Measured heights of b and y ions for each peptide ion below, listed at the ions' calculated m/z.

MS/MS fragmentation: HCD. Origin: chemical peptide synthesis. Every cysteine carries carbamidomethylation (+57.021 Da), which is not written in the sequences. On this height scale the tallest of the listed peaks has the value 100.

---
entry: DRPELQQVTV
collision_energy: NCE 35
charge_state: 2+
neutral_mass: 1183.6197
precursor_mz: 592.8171
peaks:
  118.086: 11  # y1
  219.134: 81  # y2
  272.135: 18  # b2
  306.161: 10  # b5++
  318.202: 2  # y3
  369.188: 1  # b3
  370.190: 36  # b6++
  434.220: 22  # b7++
  483.754: 7  # b8++
  498.231: 42  # b4
  534.278: 12  # b9++
  611.315: 61  # b5
  739.373: 72  # b6
  867.432: 100  # b7
  966.500: 34  # b8
  1067.548: 4  # b9

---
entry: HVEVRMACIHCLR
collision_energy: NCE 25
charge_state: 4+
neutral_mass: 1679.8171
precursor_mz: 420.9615
peaks:
  175.119: 21  # y1
  224.620: 2  # y3++
  237.135: 19  # b2
  288.203: 11  # y2
  293.150: 21  # y4++
  311.177: 3  # b5++
  349.692: 4  # y5++
  366.177: 19  # b3
  406.200: 3  # y9+++
  411.871: 18  # b10+++
  412.216: 11  # b7++
  429.707: 3  # y6++
  439.223: 100  # y10+++
  448.234: 64  # y3
  465.214: 10  # b11+++
  482.237: 32  # y11+++
  492.231: 38  # b8++
  515.260: 77  # y12+++
  530.746: 6  # y8++
  548.773: 19  # b9++
  585.293: 29  # y4
  617.303: 4  # b10++
  658.331: 4  # y10++
  698.377: 3  # y5
  722.852: 3  # y11++
  983.455: 2  # b8

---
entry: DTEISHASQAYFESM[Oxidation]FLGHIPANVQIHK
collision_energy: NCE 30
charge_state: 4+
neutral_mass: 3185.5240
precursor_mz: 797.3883
peaks:
  147.113: 13  # y1
  217.082: 12  # b2
  284.172: 28  # y2
  453.761: 10  # y8++
  520.736: 23  # b10++
  737.420: 9  # y13++
  738.426: 10  # y6
  754.337: 9  # b7
  810.938: 9  # y14++
  841.369: 8  # b8
  854.454: 34  # y15++
  906.516: 100  # y8
  918.975: 41  # y16++
  969.427: 22  # b9
  992.509: 75  # y17++
  1019.600: 9  # y9
  1040.464: 87  # b10
  1074.041: 11  # y18++
  1203.528: 23  # b11

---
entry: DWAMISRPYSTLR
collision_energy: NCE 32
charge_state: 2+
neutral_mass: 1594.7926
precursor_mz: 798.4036
peaks:
  175.119: 36  # y1
  288.203: 4  # y2
  302.114: 13  # b2
  373.151: 22  # b3
  504.191: 7  # b4
  546.812: 3  # y9++
  647.850: 3  # y11++
  736.399: 12  # y6
  740.890: 100  # y12++
  860.408: 6  # b7

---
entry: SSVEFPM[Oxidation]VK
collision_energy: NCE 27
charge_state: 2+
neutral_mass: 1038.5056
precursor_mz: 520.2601
peaks:
  147.113: 5  # y1
  175.071: 32  # b2
  245.638: 1  # y4++
  246.181: 3  # y2
  274.140: 13  # b3
  319.173: 2  # y5++
  383.694: 1  # y6++
  393.217: 4  # y3
  403.182: 15  # b4
  433.228: 22  # y7++
  476.744: 2  # y8++
  490.269: 74  # y4
  550.251: 2  # b5
  637.338: 88  # y5
  647.304: 1  # b6
  766.380: 100  # y6
  794.339: 1  # b7
  865.449: 33  # y7
  893.407: 1  # b8
  952.481: 2  # y8

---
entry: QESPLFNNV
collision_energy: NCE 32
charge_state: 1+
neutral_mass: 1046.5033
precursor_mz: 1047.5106
peaks:
  232.129: 20  # y2
  258.108: 29  # b2
  345.140: 42  # b3
  346.172: 17  # y3
  493.241: 16  # y4
  555.277: 21  # b5
  702.346: 24  # b6
  703.377: 100  # y6
  790.409: 28  # y7

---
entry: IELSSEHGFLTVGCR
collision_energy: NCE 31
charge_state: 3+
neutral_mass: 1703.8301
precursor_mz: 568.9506
peaks:
  175.119: 4  # y1
  243.134: 52  # b2
  335.150: 1  # y2
  353.189: 1  # y6++
  356.218: 2  # b3
  392.171: 17  # y3
  455.234: 1  # y8++
  491.239: 13  # y4
  523.764: 25  # y9++
  588.285: 3  # y10++
  592.287: 24  # y5
  631.801: 13  # y11++
  675.317: 42  # y12++
  705.371: 16  # y6
  731.859: 100  # y13++
  796.380: 46  # y14++
  796.384: 46  # b7
  852.440: 11  # y7
  909.461: 40  # y8
  1000.473: 4  # b9
  1046.520: 12  # y9
  1113.557: 1  # b10
  1175.563: 2  # y10
  1262.595: 1  # y11
  1349.627: 1  # y12